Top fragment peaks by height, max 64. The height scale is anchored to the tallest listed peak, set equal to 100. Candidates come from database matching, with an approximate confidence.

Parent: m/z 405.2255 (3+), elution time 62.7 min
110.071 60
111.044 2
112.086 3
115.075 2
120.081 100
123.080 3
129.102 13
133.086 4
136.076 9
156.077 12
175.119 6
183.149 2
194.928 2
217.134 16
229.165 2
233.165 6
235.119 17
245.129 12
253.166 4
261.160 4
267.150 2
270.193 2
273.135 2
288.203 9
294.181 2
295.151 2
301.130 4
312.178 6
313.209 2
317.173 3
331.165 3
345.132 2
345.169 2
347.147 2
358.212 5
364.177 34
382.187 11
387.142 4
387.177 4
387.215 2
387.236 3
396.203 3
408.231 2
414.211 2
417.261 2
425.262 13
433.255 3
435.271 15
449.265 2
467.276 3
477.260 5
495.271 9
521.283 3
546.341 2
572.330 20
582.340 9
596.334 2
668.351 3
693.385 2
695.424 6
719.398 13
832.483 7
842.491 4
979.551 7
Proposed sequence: HPFLFFIRH (prob. 0.99)
Modified residues: none; Chemical formula: C62H84N16O10; Theoretical neutral mass: 1212.6556 Da; Matched intensity: 71%; Backbone bonds with an ion: 7 of 8; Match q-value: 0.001; Residues whose order the peaks leave open: H1-P2
Fragment annotation: 110.071 -> imm H, 112.086 -> imm R-NH3, 120.081 -> imm F, 156.077 -> y1, 217.134 -> internal PF-CO, 233.165 -> internal FL-CO, 235.119 -> b2, 245.129 -> internal PF, 261.160 -> internal FL, 270.193 -> internal IR, 295.151 -> y2-NH3, 312.178 -> y2, 358.212 -> internal PFL, 364.177 -> b3-H2O, 382.187 -> b3, 408.231 -> y3-NH3, 417.261 -> internal FIR, 425.262 -> y3, 467.276 -> a4, 477.260 -> b4-H2O, 495.271 -> b4, 521.283 -> b8-NH3++, 572.330 -> y4, 719.398 -> y5, 832.483 -> y6, 979.551 -> y7

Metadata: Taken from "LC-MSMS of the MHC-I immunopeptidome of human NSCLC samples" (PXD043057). The sample originates from Homo sapiens. Experimental condition: material: lung tumor tissue; clinical group: non-small cell lung carcinoma; extract: MHC class I immunoprecipitation (W6/32), eluted peptides. No protease was added before measurement. The mass spectrometer was orbitrap.